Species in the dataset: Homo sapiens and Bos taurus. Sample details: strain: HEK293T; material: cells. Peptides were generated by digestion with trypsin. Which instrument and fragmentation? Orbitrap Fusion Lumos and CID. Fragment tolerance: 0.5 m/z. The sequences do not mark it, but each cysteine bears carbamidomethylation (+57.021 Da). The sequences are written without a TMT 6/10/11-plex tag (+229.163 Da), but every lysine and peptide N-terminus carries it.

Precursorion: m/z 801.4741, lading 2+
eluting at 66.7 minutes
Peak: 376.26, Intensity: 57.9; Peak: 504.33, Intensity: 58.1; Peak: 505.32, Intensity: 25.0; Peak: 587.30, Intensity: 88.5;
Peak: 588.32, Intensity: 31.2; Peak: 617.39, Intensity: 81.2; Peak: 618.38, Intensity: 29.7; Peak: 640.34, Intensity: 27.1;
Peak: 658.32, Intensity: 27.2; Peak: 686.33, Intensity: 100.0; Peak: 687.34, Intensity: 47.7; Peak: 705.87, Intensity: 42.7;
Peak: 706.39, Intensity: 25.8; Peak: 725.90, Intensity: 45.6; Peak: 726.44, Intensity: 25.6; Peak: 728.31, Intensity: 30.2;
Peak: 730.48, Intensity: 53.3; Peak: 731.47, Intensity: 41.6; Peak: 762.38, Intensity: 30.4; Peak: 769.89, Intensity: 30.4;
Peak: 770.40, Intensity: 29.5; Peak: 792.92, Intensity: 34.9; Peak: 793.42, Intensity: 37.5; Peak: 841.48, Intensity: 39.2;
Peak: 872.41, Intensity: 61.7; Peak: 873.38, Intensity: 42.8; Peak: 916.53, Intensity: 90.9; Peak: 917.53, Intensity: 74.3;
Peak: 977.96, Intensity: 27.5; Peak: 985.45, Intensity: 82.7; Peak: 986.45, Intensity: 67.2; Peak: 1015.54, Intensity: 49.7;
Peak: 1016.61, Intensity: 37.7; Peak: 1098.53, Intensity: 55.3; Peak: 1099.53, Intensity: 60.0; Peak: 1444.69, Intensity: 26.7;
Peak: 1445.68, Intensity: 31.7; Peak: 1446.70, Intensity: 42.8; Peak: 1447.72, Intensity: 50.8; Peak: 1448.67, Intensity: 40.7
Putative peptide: NNEVWLIQK [high, 99%]
Mods: only the fixed ones
Calculated mass: 1600.9343 Da
Precursor error: -0.4 ppm
Residues whose order the peaks leave open: N1-E3
Annotation:
376.26,y1
504.33,y2
505.32,y2 iso1
587.30,b3
588.32,b3 iso1
617.39,y3
618.38,y3 iso1
658.32,a4
686.33,b4
687.34,b4 iso1
730.48,y4
872.41,b5
873.38,b5 iso1
916.53,y5
985.45,b6
1015.54,y6
1016.61,y6 iso1
1098.53,b7